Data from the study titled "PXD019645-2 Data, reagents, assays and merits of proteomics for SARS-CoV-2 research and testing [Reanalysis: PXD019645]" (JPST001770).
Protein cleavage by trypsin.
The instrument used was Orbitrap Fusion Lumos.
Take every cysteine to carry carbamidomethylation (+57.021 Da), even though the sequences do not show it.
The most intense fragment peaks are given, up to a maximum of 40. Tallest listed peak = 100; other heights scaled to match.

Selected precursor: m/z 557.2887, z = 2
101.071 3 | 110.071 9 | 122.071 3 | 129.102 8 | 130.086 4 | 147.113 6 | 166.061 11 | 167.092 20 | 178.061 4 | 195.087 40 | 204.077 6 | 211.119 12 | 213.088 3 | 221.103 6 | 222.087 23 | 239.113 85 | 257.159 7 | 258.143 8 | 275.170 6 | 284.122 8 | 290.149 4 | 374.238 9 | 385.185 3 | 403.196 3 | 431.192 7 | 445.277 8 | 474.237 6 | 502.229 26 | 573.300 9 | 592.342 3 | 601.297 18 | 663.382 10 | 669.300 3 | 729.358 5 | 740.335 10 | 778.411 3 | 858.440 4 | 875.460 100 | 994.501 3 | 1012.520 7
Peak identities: y1 +K 147.11; y2 +Q 275.17; y3 +V 374.24; y4 +A 445.28; y5 +F 592.34; y6 +A 663.38; y7 +D 778.41; y8 +P 875.46; y9 +H 1012.52; b2 +TH 239.11; b6 669.30; b7 +A 740.34; y1-18 129.10; y1-17 130.09; y2-18 257.16; y2-17 258.14; y8-17 858.44; y9-18 994.50; b2-18 221.10; a2 211.12; internal PD 213.09; internal PDA 284.12; internal AFA 290.15; internal PDAF 431.19; internal PDAFA 502.23; internal PDAFAV 601.30; Imm-Q 101.07; Imm-H 110.07
Candidate: THPDAFAVQK, confident
Molecular formula: C50H76N14O15
Calculated mass: 1112.5615 Da
Error: +1.2 ppm
Share of listed intensity explained: 74%
Bond coverage: 9 of 9
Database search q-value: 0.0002